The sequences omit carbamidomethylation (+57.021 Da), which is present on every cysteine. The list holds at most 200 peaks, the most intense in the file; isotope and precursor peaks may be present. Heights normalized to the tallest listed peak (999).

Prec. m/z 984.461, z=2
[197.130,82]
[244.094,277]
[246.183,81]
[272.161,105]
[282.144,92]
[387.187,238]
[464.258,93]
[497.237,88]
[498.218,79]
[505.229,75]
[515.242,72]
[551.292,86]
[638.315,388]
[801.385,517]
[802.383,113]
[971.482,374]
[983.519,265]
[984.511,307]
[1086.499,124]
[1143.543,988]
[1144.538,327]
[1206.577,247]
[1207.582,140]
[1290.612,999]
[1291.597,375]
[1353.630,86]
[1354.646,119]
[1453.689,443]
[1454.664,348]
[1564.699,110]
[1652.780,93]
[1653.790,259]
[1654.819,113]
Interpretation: TGLDQYFGDAVYSSSMVK (99%)
Elemental formula: C87H130N20O30S
Matched intensity: 68%
From protein: Hydrolase, haloacid dehalogenase-like family (BruAb2_0264, Q579I5)
Location: 123-140
Species: Brucella abortus
Neutral mass: 1966.907 Da
Stretches of unproven order: T1-L3, A10-V11, S15-M16, V17-K18
Identified fragments: 244.094 (DQ internal) | 246.183 (y(2)) | 272.161 (b(3)) | 387.187 (b(4)) | 464.258 (y(4)) | 497.237 (b(5)-H2O) | 498.218 (b(5)-NH3) | 515.242 (b(5)) | 551.292 (y(5)) | 638.315 (y(6)) | 801.385 (y(7)) | 802.383 (y(7) isotope) | 971.482 (y(9)) | 1086.499 (y(10)) | 1143.543 (y(11)) | 1144.538 (y(11) isotope) | 1290.612 (y(12)) | 1453.689 (y(13)) | 1564.699 (y(14)-NH3)

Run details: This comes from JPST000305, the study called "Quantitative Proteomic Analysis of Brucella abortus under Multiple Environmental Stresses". Origin (species): Brucella abortus. Cells were washed, sonicated in lysis buffer, then proteins were reduced, alkylated and trypsin-digested in solution. Nano-LC C18, 195 min gradient, Q Exactive HF, data-dependent top-15 HCD, label-free quantification with Proteome Discoverer/SEQUEST. Recorded for this sample: strain: 104-M; material: cells. The enzyme used for digestion was trypsin.